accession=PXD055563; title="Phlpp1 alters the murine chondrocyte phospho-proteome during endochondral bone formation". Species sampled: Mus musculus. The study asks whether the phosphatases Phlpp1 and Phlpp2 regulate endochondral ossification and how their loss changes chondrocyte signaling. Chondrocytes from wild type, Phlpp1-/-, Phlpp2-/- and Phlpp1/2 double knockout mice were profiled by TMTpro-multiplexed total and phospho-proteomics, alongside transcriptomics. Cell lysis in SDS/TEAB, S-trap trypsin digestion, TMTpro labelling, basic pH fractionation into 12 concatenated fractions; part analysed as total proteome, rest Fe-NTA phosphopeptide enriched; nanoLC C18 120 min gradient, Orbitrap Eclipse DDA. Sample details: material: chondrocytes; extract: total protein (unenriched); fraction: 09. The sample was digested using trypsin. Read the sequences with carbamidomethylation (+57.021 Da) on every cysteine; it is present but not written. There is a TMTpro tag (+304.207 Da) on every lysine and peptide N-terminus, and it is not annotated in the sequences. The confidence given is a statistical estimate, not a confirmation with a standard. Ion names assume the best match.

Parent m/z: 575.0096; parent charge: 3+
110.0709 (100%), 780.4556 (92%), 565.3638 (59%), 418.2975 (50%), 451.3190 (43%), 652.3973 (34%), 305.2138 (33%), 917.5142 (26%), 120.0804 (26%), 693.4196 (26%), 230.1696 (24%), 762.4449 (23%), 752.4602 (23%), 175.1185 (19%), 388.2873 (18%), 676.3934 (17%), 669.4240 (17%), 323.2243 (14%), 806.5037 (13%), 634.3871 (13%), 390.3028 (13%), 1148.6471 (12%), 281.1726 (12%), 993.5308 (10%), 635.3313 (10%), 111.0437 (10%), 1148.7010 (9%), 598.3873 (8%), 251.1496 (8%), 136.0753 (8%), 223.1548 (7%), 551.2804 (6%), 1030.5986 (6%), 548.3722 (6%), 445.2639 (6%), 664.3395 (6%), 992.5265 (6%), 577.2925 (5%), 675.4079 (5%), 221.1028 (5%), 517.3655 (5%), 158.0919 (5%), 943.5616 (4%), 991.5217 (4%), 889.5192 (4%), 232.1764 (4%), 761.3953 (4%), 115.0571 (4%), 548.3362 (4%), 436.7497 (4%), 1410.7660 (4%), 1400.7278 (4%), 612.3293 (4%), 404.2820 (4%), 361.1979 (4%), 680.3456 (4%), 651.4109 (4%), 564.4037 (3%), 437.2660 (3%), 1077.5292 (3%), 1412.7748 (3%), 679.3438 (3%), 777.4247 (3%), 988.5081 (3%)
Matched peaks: H immonium at 110.0709, b4+ at 780.4556, b2+ at 565.3638, b1+ at 418.2975, y1+ at 451.3190, b3+ at 652.3973, whole tag at 305.2138, b5+ at 917.5142, F immonium at 120.0804, y3+ at 693.4196, b4-H2O+ at 762.4449, a4+ at 752.4602, y3-NH3+ at 676.3934, y4+ at 806.5037, b3-H2O+ at 634.3871, a1+ at 390.3028, internal HL at 251.1496, internal HL-CO at 223.1548, b6+ at 1030.5986, y3-H2O+ at 675.4079, y5+ at 943.5616, a5+ at 889.5192, y2-NH3+ at 548.3362
Sequences that fit:
- IFSQHLQNK (0.99)
Mass error: -0.2 ppm; Explained intensity: 69%; Backbone bonds with an ion: 7 of 8; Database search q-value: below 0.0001; Source protein: Presequence protease, mitochondrial (Pitrm1, Q8K411); Protein's organism: Mus musculus; Neutral mass: 1722.007 Da